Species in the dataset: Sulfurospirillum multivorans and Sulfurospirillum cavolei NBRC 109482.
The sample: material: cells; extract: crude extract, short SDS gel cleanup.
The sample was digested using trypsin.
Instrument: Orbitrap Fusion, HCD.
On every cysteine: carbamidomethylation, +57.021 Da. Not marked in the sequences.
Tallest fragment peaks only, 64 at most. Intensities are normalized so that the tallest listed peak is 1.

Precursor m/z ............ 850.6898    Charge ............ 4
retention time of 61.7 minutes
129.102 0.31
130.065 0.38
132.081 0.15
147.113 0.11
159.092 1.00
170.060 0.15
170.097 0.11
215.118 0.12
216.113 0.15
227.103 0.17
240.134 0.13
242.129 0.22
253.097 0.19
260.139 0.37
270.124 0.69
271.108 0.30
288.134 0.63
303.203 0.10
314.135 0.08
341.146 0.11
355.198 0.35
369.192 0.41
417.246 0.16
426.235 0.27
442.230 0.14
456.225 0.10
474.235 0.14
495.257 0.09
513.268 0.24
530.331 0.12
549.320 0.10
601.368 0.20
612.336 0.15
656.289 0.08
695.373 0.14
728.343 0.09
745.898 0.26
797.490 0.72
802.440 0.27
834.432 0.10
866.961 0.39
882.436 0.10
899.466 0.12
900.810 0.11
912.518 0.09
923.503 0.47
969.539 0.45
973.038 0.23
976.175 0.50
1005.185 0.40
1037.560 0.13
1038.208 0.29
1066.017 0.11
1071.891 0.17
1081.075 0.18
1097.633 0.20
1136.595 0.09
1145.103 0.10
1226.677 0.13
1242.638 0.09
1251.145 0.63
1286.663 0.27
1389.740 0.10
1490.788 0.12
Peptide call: WTVSPEKAPDQSEVIEITYEKGDPVALNGVK
Est. probability: 99%
Calculated mass: 3398.7246 Da
Precursor mass error: +1.6 ppm
Intensity explained: 83%
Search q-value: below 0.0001
Source protein: Argininosuccinate synthase (argG, A0AA86ANM8)
Residues: 210-240
Species: Sulfurospirillum multivorans
Measured neutral mass: 3398.730 Da
Order not fixed by the main ion series: P5-E6, P9-D10, P24-V25, G29-V30
Fragment matches: {"y1-H2O": 129.102, "y1": 147.113, "Imm-W": 159.092, "int PE": 227.103, "a2": 260.139, "b2-H2O": 270.124, "b2": 288.134, "y3": 303.203, "int SPE": 314.135, "int PDQ": 341.146, "int PEK": 355.198, "b3-H2O": 369.192, "y4": 417.246, "int PEKA": 426.235, "int SPEK": 442.230, "b4-H2O": 456.225, "b4": 474.235, "y5": 530.331, "y11++": 549.320, "y6": 601.368, "int PDQSEV": 656.289, "y13++": 695.373, "b13++": 728.343, "y14++": 745.898, "y8": 797.490, "y15++": 802.440, "y16++": 866.961, "b8-NH3": 882.436, "b8": 899.466, "y25+++": 900.810, "y9": 912.518, "y17++": 923.503, "y10": 969.539, "y18++": 973.038, "y27+++": 976.175, "y28+++": 1005.185, "y19++": 1037.560, "y29+++": 1038.208, "y30+++": 1071.891, "y20++": 1081.075, "y11": 1097.633, "y21-NH3++": 1136.595, "y21++": 1145.103, "y12": 1226.677, "y23-NH3++": 1242.638, "y23++": 1251.145, "y24++": 1286.663, "y13": 1389.740, "y14": 1490.788}